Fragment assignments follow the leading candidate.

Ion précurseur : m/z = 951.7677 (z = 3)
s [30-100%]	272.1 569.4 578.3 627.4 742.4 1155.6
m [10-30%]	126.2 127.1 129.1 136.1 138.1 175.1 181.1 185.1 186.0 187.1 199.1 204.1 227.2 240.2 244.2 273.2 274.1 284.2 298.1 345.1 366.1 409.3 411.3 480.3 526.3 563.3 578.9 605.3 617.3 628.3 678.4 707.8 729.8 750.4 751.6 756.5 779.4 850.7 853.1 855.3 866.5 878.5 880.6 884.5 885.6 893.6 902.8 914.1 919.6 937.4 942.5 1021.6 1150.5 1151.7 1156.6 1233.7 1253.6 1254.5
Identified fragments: -
Call: unknown
Neutral mass: 2852.281 Da

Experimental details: The specimen is from Homo sapiens. Conditions of this sample: material: fresh frozen brain tissue; clinical group: normal brain. Spectrometer: Orbitrap Fusion Lumos. Low-resolution MS/MS; allow 0.5 m/z on fragment masses.